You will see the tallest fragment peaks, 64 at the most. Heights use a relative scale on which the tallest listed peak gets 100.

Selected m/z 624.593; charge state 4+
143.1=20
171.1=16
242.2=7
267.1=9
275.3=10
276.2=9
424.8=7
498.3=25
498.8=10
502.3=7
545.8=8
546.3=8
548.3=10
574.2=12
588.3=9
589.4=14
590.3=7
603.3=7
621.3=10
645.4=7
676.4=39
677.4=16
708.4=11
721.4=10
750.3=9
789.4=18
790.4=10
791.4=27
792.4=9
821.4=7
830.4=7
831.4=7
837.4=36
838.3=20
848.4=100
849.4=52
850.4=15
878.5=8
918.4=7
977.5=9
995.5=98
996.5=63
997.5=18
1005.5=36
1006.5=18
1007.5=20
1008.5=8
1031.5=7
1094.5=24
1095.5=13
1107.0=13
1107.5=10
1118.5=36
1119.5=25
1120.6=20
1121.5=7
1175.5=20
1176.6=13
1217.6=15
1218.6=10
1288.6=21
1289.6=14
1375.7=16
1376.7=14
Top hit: LGISEIQLHEPALVFGDSSNLKK
Probability correct: 99%
Next best: none close
PTMs: none; Chemical formula: C112H183N29O35; Calculated monoisotopic mass: 2494.3431 Da; Cleavages seen: 16 of 22; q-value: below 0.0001; Taxon: Trichodesmium erythraeum; Measured neutral mass: 2494.343 Da; Residues the ladder does not order: L1-G2, S4-Q7, H9-E10, N20-L21
Explained peaks: {"143.1": "a2", "171.1": "b2", "275.3": "y2", "424.8": "y8++", "498.3": "y9++", "502.3": "y4", "589.4": "y5", "590.3": "y5 isotope", "676.4": "y6", "677.4": "y6 isotope", "791.4": "y7", "792.4": "y7 isotope", "821.4": "y15++", "830.4": "y8-H2O", "831.4": "y8-NH3", "837.4": "b8-NH3", "838.3": "b8-NH3 isotope", "848.4": "y8", "849.4": "y8 isotope", "878.5": "y16++", "977.5": "y9-H2O", "995.5": "y9", "996.5": "y9 isotope", "1094.5": "y10", "1095.5": "y10 isotope", "1107.0": "y20++", "1175.5": "b22++", "1217.6": "b11", "1218.6": "b11 isotope", "1288.6": "b12", "1289.6": "b12 isotope", "1375.7": "y13", "1376.7": "y13 isotope"}

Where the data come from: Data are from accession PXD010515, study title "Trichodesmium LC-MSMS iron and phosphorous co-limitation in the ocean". Source organism: Trichodesmium erythraeum IMS101. Conditions of this sample: strain: IMS101. The proteins had been digested by trypsin. The mass spectrometer used for acquisition was Orbitrap Fusion. The fragment scans are low resolution (about ±0.5 m/z).